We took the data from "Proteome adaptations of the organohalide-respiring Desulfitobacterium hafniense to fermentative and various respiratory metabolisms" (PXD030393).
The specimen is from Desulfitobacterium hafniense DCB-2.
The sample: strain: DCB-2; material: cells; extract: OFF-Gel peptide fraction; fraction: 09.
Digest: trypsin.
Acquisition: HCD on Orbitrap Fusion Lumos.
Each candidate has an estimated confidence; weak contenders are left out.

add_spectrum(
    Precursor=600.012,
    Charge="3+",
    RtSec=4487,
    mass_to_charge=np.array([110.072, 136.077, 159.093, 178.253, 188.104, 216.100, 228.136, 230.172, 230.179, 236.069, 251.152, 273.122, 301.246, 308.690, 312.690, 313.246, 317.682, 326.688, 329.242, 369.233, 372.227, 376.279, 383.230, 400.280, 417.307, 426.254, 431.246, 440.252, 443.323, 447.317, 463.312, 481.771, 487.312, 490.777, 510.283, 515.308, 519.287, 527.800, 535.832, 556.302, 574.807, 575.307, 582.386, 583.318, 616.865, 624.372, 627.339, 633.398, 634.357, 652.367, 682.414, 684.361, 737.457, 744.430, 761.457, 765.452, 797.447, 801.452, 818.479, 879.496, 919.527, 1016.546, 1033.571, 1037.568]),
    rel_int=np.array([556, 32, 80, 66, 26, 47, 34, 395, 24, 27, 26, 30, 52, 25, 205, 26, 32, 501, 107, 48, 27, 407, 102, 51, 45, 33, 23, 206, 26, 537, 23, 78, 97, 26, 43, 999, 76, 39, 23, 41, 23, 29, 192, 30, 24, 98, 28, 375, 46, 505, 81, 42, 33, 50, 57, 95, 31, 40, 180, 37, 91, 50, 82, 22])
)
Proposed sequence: [+229.1629]-VADHLNTGQWAK[+229.1629] (high, 99%)
Modified residues: a TMT 6/10/11-plex tag on the N-terminus and a TMT 6/10/11-plex tag on K12; Molecular formula: C75[13C]8H130N20[15N]2O22; Theoretical neutral mass: 1796.9939 Da; Cleavages seen: 11 of 11; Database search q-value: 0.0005; Protein: Phosphoserine aminotransferase (serC, B8FWT2)
What each peak is: 110.072 Imm-H, 159.093 Imm-W, 188.104 NT-CO internal, 216.100 NT internal, 228.136 LN internal, 230.172 tag ion, 251.152 HL internal, 273.122 NTG internal, 301.246 a1, 308.690 y3-NH3++, 317.682 b4-H2O++, 326.688 b4++, 329.242 b1, 376.279 y1, 383.230 b5++, 400.280 b2, 431.246 b6-H2O++, 440.252 b6++, 447.317 y2, 481.771 b7-H2O++, 487.312 a3, 490.777 b7++, 510.283 b8-H2O++, 515.308 b3, 519.287 b8++, 574.807 b9-NH3++, 575.307 b9-NH3++ 13C, 583.318 b9++, 624.372 a4, 633.398 y3, 634.357 b4-H2O, 652.367 b4, 737.457 a5, 744.430 y4-NH3, 761.457 y4, 765.452 b5, 801.452 y5-NH3, 818.479 y5, 879.496 b6, 919.527 y6, 1016.546 y7-NH3, 1033.571 y7, 1037.568 b8